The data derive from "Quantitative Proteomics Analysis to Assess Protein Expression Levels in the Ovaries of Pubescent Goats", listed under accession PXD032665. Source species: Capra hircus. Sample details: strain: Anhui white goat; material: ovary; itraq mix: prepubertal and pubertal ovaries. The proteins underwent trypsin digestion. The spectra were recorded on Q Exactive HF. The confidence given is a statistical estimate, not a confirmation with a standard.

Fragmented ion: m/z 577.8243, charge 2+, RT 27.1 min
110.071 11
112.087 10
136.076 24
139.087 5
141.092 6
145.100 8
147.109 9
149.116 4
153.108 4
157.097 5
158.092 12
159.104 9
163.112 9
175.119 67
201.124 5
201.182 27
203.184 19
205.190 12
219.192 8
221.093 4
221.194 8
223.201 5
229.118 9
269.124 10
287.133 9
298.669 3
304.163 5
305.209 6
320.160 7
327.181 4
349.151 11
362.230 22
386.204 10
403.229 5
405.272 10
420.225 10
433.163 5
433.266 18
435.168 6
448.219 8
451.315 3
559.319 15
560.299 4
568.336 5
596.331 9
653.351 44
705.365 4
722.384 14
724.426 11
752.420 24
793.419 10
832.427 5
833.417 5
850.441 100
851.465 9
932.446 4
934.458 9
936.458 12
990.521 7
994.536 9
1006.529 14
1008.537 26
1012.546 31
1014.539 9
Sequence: [iTRAQ8plex]-GAYGVVER
P(correct): 99%
Modifications: an iTRAQ 8-plex tag on the N-terminus | Chemical formula: C44[13C]7H83N14[15N]O15 | Precursor mass error: -5.0 ppm | Matched intensity: 41% | From protein: mitogen-activated protein kinase kinase (MAP2K6, A0A8C2RI15) | Order not shown by the fragments: none
Annotated peaks:
110.071 11 ?
112.087 10 imm(R-NH3)
136.076 24 imm(Y)
139.087 5 ?
141.092 6 ?
145.100 8 ?
147.109 9 ?
149.116 4 ?
153.108 4 ?
157.097 5 ?
158.092 12 y1-NH3
159.104 9 ?
163.112 9 ?
175.119 67 y1
201.124 5 ?
201.182 27 ?
203.184 19 ?
205.190 12 ?
219.192 8 ?
221.093 4 ?
221.194 8 ?
223.201 5 ?
229.118 9 ?
269.124 10 ?
287.133 9 y2-NH3
298.669 3 ?
304.163 5 y2
305.209 6 ?
320.160 7 int. YGV
327.181 4 ?
349.151 11 ?
362.230 22 b1
386.204 10 y3-NH3
403.229 5 y3
405.272 10 a2
420.225 10 ?
433.163 5 ?
433.266 18 b2
435.168 6 ?
448.219 8 ?
451.315 3 ?
559.319 15 y5
560.299 4 ?
568.336 5 a3
596.331 9 b3
653.351 44 b4
705.365 4 y6-NH3
722.384 14 y6
724.426 11 a5
752.420 24 b5
793.419 10 y7
832.427 5 ?
833.417 5 ?
850.441 100 ?
851.465 9 ?
932.446 4 ?
934.458 9 ?
936.458 12 ?
990.521 7 ?
994.536 9 ?
1006.529 14 ?
1008.537 26 ?
1012.546 31 ?
1014.539 9 ?